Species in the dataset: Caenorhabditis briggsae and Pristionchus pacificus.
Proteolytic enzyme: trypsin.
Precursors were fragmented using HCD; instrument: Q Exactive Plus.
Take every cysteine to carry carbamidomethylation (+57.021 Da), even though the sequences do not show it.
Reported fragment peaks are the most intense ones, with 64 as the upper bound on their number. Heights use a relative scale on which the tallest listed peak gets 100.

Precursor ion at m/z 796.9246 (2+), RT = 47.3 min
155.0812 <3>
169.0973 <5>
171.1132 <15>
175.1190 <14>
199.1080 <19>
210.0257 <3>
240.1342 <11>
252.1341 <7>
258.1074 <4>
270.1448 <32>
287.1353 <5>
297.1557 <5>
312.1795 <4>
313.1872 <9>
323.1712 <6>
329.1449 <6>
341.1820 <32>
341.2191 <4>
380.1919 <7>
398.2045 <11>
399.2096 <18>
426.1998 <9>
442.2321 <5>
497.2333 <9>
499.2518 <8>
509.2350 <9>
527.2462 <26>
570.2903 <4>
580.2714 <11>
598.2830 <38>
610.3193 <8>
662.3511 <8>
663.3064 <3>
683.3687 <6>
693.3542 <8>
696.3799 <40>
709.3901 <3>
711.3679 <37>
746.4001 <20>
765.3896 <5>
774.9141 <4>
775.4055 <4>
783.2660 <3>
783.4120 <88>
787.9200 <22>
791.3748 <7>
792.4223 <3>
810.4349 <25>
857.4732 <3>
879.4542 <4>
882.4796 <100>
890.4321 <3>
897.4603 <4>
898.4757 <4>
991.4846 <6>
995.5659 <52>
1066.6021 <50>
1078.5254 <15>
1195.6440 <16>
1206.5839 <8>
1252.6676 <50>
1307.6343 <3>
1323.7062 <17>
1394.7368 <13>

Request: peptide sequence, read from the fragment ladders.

The uncharged mass of the precursor at m/z 796.9246 (2+) is 1591.835 Da.

y ladder, starting at 19.018 for water plus a proton, read from the C-terminus:
y1 175.1190: +156.1012 = R
y2 312.1795: +137.0605 = H
y3 399.2096: +87.0301 = S
y ion 696.3799: +297.1703 = a stretch of undetermined residues
y ion 783.4120: +87.0321 = S
y ion 882.4796: +99.0676 = V
y ion 995.5659: +113.0863 = L/I
y ion 1066.6021: +71.0362 = A
y ion 1195.6440: +129.0419 = E
y ion 1252.6676: +57.0236 = G
y ion 1323.7062: +71.0386 = A
y ion 1394.7368: +71.0306 = A
Intact peptide (MH+) less the final y ion: 198.11 = a gap consistent with P + T

b-ion ladder, read starting at the N-terminus, from a single proton (1.007):
b2 199.1080: +198.1007 = a gap consistent with P + T
b3 270.1448: +71.0368 = A
b4 341.1820: +71.0372 = A
b5 398.2045: +57.0225 = G
b6 527.2462: +129.0417 = E
b7 598.2830: +71.0368 = A
b8 711.3679: +113.0849 = L/I
b9 810.4349: +99.0670 = V
b10 897.4603: +87.0254 = S

The steps fix {198.1007}AAGEALVS{297.1703}SHR, where a mass stands for residues that they leave open. Each L may be isoleucine.

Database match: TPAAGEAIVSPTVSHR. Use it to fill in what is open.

TP accounts for the 198.1007 gap (calc. 198.100).
PTV accounts for the 297.1703 gap (calc. 297.169).
The peptide's calculated mass is 1591.832 Da.

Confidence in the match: very strong
Matched peaks: 882.4796 -> y8; 783.4120 -> y7; 995.5659 -> y9; 1066.6021 -> y10; 1252.6676 -> y12; 696.3799 -> y6; 598.2830 -> b7; 711.3679 -> b8; 341.1820 -> b4; 270.1448 -> b3; 527.2462 -> b6; 810.4349 -> b9; 787.9200 -> precursor-H2O^2; 746.4001 -> y15^2; 199.1080 -> b2; 399.2096 -> y3; 1323.7062 -> y13; 1195.6440 -> y11; 171.1132 -> a2; 175.1190 -> y1; 1394.7368 -> y14; 580.2714 -> b7-H2O; 398.2045 -> b5; 240.1342 -> internal PAA; 509.2350 -> b6-H2O; 497.2333 -> internal PAAGEA; 426.1998 -> internal PAAGE; 313.1872 -> a4; 499.2518 -> a6; 693.3542 -> b8-H2O; 662.3511 -> y13^2; 252.1341 -> b3-H2O; 380.1919 -> b5-H2O; 683.3687 -> a8; 323.1712 -> b4-H2O; 329.1449 -> internal AAGE; 297.1557 -> internal PAAG; 169.0973 -> internal PA; 879.4542 -> b10-H2O; 897.4603 -> b10; 258.1074 -> internal AGE; 570.2903 -> a7; 312.1795 -> y2; 792.4223 -> b9-H2O